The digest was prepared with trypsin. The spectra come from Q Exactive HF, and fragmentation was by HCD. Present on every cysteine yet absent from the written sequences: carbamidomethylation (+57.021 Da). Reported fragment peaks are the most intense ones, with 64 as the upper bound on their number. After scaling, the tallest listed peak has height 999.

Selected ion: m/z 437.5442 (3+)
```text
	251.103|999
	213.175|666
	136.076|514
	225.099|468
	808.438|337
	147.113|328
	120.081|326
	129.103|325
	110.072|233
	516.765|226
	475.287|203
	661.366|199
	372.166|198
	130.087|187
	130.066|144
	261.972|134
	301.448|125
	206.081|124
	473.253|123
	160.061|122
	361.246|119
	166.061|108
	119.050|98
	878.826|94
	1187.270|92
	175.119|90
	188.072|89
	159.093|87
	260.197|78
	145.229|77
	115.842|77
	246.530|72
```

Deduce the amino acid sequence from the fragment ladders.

Neutral precursor mass: 1309.611 Da, from m/z 437.5442 at charge 3+.

Take water plus a proton (19.018) as the start and read the y series from the C-terminus:
y1 147.113: +128.095 = K
y2 260.197: +113.084 = L/I
y3 361.246: +101.049 = T
y4 475.287: +114.041 = N
y5 661.366: +186.079 = W
y6 808.438: +147.072 = F
How far from the last y ion to MH+? 502.18 = a stretch of undetermined residues

These steps get as far as [502.18]FWNTLK, leaving the gaps open. L is written for L/I.

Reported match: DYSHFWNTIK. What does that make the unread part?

502.18 Da is DYSH, whose residues add up to 502.181.
The peptide's calculated mass is 1309.609 Da.

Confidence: 0.99
Peak annotations: a2 (251.103) | Imm-Y (136.076) | SH internal (225.099) | y6 (808.438) | y1 (147.113) | Imm-F (120.081) | y1-18 (129.103) | Imm-H (110.072) | y8^2 (516.765) | y4 (475.287) | y5 (661.366) | SHF internal (372.166) | y1-17 (130.087) | y7^2 (473.253) | y3 (361.246) | Imm-W (159.093) | y2 (260.197)